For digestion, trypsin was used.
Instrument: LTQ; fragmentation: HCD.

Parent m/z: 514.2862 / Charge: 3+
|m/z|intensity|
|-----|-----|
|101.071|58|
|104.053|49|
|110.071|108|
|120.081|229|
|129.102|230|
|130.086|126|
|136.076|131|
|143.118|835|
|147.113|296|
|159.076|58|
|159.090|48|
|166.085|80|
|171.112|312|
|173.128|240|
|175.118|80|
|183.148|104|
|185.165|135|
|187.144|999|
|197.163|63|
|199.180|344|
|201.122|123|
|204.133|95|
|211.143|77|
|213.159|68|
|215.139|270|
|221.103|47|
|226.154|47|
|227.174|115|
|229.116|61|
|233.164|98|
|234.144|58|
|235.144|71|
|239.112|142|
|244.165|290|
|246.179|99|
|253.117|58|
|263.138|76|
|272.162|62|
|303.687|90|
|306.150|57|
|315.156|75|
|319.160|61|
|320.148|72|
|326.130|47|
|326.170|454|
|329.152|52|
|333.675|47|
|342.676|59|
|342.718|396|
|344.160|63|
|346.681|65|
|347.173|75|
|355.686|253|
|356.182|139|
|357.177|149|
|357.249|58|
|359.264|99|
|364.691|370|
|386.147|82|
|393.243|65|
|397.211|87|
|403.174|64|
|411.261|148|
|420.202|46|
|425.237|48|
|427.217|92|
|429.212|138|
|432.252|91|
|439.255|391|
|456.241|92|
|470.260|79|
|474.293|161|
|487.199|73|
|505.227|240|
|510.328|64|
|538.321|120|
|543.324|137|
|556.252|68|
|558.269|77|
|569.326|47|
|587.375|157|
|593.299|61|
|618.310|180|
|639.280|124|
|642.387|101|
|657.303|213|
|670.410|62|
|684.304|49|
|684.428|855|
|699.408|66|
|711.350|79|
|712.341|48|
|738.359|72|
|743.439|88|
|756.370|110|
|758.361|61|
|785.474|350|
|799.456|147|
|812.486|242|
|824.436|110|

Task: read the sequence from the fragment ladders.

Precursor neutral mass is 1539.837 Da (m/z 514.2862, charge state 3+).

Here is the y series, read from the C-terminus and starting from water plus a proton (19.018):
y1 147.113: +128.095 = K
y2 246.179: +99.066 = V
y3 359.264: +113.085 = L/I
y4 474.293: +115.029 = D
y5 587.375: +113.082 = L/I
y6 684.428: +97.053 = P
y7 785.474: +101.046 = T
Remaining mass between the last y ion and MH+: 755.37 = a stretch that the mass alone does not identify

b ladder from the N-terminus, baseline proton = 1.007:
b2 171.112: +170.105 = a gap consistent with A + V, or G + L/I
b3 272.162: +101.050 = T
b5 556.252: +284.090 = a gap consistent with H + M(+15.99)
b6 657.303: +101.051 = T
b7 756.370: +99.067 = V

These steps get as far as (170.105 Da)T(284.090 Da)TVTPLDLVK, leaving the gaps open. L = Leu or Ile.

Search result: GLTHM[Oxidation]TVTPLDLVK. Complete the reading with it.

GL accounts for the 170.105 gap (calc. 170.106).
HM[Oxidation] accounts for the 284.090 gap (calc. 284.094).
The whole peptide comes to 1539.833 Da, against 1539.837 measured.

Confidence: 0.99
Fragment annotation: 684.428 -> y_6+; 143.118 -> a_2+; 326.170 -> int PLD; 342.718 -> y_6++; 439.255 -> int PLDL; 785.474 -> y_7+; 171.112 -> b_2+; 147.113 -> y_1+; 244.165 -> a_3+; 129.102 -> y_1-H2O+; 657.303 -> b_6+; 474.293 -> y_4+; 587.375 -> y_5+; 411.261 -> int VTPL; 429.212 -> b_8++; 130.086 -> y_1-NH3+; 538.321 -> int PLDLV; 756.370 -> b_7+; 110.071 -> H immonium; 359.264 -> y_3+; 246.179 -> y_2+; 427.217 -> int TPLD; 386.147 -> int THM[Oxidation]; 487.199 -> int THM[Oxidation]T; 738.359 -> b_7-H2O+; 320.148 -> b_6-H2O++; 556.252 -> b_5+; 393.243 -> y_7++; 272.162 -> b_3+; 593.299 -> b_6-CH4SO+; 329.152 -> b_6++; 104.053 -> M immonium; 420.202 -> b_8-H2O++